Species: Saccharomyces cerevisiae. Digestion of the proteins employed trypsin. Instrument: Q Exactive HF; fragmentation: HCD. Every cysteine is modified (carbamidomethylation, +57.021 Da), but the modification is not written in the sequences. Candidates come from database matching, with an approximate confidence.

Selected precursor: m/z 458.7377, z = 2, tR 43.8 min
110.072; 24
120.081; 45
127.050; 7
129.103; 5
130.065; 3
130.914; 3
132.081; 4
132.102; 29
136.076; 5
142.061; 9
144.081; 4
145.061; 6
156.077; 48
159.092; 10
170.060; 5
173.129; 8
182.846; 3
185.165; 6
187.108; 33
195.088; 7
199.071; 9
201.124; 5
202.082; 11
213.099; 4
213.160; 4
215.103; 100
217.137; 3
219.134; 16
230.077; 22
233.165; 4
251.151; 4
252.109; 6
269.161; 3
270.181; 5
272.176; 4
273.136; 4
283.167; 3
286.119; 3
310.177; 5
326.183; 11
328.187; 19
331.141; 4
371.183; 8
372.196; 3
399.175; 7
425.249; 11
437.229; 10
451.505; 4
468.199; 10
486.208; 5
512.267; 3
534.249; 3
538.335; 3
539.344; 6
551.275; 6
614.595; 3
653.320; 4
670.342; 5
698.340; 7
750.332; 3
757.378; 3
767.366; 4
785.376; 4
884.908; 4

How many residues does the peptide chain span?
Its length is 8 residues.

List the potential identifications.
1) WIHGGFSL: fairly high

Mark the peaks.
Imm-H	110.072
Imm-F	120.081
y1	132.102
Imm-W	159.092
y2-H2O	201.124
y2	219.134
int(HGG)	252.109
a2	272.176
int(HGGF)	399.175
b3	437.229
b5	551.275
a6	670.342
b6	698.340
a7	757.378
b7-H2O	767.366
b7	785.376

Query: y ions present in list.
y1 and y2.

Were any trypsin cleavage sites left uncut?
Missed cleavages: none.